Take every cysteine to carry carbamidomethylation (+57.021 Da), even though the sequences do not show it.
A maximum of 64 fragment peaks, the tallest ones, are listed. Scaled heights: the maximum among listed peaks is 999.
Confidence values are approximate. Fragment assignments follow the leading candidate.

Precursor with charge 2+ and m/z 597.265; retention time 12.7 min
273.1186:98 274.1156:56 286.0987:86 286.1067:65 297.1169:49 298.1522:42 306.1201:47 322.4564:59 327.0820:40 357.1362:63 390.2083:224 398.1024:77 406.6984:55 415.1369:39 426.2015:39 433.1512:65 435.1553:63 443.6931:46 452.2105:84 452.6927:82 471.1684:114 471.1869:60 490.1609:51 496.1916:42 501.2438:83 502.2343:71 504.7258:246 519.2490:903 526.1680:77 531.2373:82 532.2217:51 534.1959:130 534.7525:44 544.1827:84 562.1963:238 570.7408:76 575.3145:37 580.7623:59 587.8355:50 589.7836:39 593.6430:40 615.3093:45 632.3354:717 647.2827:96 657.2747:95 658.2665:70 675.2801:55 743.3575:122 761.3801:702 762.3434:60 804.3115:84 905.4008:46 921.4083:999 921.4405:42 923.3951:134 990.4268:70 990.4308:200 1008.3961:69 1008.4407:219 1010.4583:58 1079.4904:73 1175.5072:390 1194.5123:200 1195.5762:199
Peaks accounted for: 921.4083 y7 | 519.2490 y4 | 632.3354 y5 | 761.3801 y6 | 504.7258 y8++ | 562.1963 b6 | 390.2083 y3 | 1008.4407 y8 | 990.4308 y8-H2O | 534.1959 a6 | 743.3575 y6-H2O | 273.1186 b4 | 647.2827 a7 | 657.2747 b7-H2O | 544.1827 b6-H2O | 452.2105 y7-H2O++ | 804.3115 b8 | 501.2438 y4-H2O | 452.6927 y7-NH3++ | 531.2373 y9-H2O++ | 1079.4904 y9 | 502.2343 y4-NH3 | 433.1512 b5 | 675.2801 b7 | 615.3093 y5-NH3 | 415.1369 b5-H2O
Top candidate: GGASCEIENTR
Assignment confidence: 99%
Chemical formula: C45H76N16O20S | Theoretical neutral mass: 1192.5143 Da | Bond coverage: 7 of 10 | From protein: Uncharacterized protein (CCNA_00398, A0A0H3C6R0) | Position in protein: 141-151 | Organism: Caulobacter vibrioides | Precursor neutral mass: 1192.515 Da

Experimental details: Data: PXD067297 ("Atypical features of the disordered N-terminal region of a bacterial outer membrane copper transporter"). Sample source (organism): Caulobacter vibrioides NA1000. Conditions of this sample: strain: NA1000; medium: PYE. Protease used: trypsin. The data come from timsTOF Pro.